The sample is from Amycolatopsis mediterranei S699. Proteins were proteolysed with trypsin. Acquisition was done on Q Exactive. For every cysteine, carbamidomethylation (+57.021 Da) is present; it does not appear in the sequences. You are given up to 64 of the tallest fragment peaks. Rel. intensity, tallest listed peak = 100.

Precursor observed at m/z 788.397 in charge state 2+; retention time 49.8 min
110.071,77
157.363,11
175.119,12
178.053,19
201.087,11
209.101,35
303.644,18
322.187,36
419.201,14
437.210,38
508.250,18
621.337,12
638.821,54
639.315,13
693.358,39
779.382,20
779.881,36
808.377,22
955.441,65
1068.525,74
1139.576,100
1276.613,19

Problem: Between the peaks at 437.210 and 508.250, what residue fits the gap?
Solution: The spacing of 71.040 matches alanine (A), whose residue mass is 71.037.

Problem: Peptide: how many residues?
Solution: Number of residues: 13.

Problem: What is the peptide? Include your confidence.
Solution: EAVHALFDELEFR
Reliability: 99%

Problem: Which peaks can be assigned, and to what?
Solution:
* 110.071 = imm. H
* 175.119 = y1
* 201.087 = b2
* 209.101 = internal-HA
* 322.187 = y2
* 419.201 = b4-18
* 437.210 = b4
* 508.250 = b5
* 621.337 = b6
* 638.821 = y10^2
* 693.358 = y5
* 779.382 = prec-18^2
* 779.881 = prec-17^2
* 808.377 = y6
* 955.441 = y7
* 1068.525 = y8
* 1139.576 = y9
* 1276.613 = y10

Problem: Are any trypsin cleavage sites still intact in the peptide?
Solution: No missed sites.

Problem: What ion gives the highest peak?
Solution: The m/z 1139.576 peak is y9, meaning the last 9 residues (ALFDELEFR), charge 1+.

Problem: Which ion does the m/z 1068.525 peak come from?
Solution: The ion y8 gives the peak at m/z 1068.525; it corresponds to the last 8 residues (LFDELEFR), charge 1+.

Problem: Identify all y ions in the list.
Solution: y1, y2, y5, y6, y7, y8, y9 and y10.